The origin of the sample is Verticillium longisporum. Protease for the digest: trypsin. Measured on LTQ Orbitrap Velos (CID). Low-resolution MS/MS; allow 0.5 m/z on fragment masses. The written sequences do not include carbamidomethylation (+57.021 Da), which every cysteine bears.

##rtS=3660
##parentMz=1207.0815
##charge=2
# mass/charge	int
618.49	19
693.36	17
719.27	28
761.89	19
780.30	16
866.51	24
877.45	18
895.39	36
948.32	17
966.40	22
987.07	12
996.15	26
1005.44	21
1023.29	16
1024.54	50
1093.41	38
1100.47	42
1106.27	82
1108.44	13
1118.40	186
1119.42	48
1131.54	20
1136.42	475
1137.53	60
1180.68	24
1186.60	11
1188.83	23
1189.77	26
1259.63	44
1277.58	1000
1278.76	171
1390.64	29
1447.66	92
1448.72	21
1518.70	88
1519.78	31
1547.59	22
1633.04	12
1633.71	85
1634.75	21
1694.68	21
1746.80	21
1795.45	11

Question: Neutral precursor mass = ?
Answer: First m/z − 1.00728, then × 2: 2412.148 Da.

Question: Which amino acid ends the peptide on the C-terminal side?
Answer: It is lysine (K).

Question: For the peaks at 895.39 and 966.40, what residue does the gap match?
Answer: A residue mass of 71.04, that of alanine (A), matches the observed gap of 71.01.

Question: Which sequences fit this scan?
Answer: SDYGPFLDAGIPSGGLFTGADEVK (confident, 99%)

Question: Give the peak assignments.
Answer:
719.27: y7
780.30: b7
866.51: y8
895.39: b8
948.32: b9-H2O
966.40: b9
996.15: y20 2+
1005.44: b10-H2O
1024.54: y21 2+
1093.41: y11
1106.27: y22 2+
1118.40: b11-H2O
1136.42: b11
1137.53: b11 isotope
1259.63: y13-H2O
1277.58: y13
1278.76: y13 isotope
1390.64: y14
1447.66: y15
1448.72: y15 isotope
1518.70: y16
1519.78: y16 isotope
1547.59: b16
1633.71: y17
1634.75: y17 isotope
1694.68: b17
1746.80: y18